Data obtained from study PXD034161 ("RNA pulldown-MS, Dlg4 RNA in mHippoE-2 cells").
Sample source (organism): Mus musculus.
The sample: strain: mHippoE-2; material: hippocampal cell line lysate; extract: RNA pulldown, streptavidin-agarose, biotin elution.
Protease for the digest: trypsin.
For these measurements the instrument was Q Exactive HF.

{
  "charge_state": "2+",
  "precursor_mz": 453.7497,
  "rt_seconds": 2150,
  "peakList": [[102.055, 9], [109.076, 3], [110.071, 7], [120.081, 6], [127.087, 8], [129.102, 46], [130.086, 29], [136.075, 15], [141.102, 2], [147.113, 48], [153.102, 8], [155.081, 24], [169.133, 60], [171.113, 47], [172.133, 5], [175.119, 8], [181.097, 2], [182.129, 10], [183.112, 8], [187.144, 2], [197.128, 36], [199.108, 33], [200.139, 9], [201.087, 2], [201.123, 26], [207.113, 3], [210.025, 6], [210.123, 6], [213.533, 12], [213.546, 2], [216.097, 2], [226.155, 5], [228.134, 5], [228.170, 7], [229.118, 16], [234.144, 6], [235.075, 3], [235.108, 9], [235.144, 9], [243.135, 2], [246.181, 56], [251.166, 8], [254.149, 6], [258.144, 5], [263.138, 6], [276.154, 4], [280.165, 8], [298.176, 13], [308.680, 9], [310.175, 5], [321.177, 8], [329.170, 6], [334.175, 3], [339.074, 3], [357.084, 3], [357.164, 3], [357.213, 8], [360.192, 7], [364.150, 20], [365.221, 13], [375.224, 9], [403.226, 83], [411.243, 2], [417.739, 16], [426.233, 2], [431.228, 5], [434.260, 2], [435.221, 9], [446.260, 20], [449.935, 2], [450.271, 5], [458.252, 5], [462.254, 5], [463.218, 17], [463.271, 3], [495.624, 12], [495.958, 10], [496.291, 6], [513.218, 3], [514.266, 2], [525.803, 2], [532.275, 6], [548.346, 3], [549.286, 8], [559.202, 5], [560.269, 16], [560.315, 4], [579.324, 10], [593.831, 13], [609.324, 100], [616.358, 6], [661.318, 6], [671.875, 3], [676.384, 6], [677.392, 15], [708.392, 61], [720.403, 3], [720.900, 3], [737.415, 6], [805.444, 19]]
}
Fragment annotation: 147.113 y1 +K | 246.181 y2 +V | 375.224 y3 +E | 446.260 y4 +A | 609.324 y5 +Y | 708.392 y6 +V | 805.444 y7 +P | 403.226 y7^2 | 199.108 b2 +TP | 298.176 b3 +V | 532.275 b5 +YA | 661.318 b6 +E | 129.102 y1-H2O | 130.086 y1-NH3 | 228.170 y2-H2O | 357.213 y3-H2O | 181.097 b2-H2O | 280.165 b3-H2O | 514.266 b5-H2O | 171.113 a2 | 169.133 int PV-CO | 197.128 int PV | 201.087 int AE | 201.123 int EV-CO | 207.113 int YA-CO | 229.118 int EV | 235.108 int YA | 235.144 int VY-CO | 263.138 int VY | 334.175 int VYA | 360.192 int PVY | 364.150 int YAE | 431.228 int PVYA | 463.218 int VYAE | 560.269 int PVYAE | 102.055 imm E | 136.075 imm Y
Possible peptides:
1. TPVYAEVK	99%
PTMs: none
Elemental formula: C42H67N9O13
Monoisotopic mass: 905.4858 Da
Precursor error: -1.1 ppm
Intensity explained: 69%
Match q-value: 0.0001
Neutral mass: 905.485 Da
Order not fixed by the main ion series: none